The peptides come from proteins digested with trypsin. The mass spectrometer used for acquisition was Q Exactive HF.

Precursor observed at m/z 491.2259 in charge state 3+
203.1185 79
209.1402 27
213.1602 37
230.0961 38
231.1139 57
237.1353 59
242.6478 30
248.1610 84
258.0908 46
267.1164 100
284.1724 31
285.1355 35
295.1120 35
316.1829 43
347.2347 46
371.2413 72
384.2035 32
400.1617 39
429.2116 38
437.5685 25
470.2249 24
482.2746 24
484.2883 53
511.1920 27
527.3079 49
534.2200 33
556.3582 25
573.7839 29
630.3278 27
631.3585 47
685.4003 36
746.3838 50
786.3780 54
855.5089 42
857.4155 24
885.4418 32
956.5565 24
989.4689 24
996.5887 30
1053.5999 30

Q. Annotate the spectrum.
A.
248.1610  y2 +TK
484.2883  y4 +HV
242.6478  y4++
631.3585  y5 +F
316.1829  y5++
746.3838  y6 +D
989.4689  y8 +DQ
295.1120  b2 +M(ox)F
857.4155  y7-NH3
429.2116  y7-NH3++
231.1139  b2-CH4SO
534.2200  b5-CH4SO
267.1164  a2
384.2035  internal FHV
400.1617  internal DFH

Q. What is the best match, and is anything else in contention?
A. M(ox)FTSDQDFHVTK [0.99]

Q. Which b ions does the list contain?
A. b2.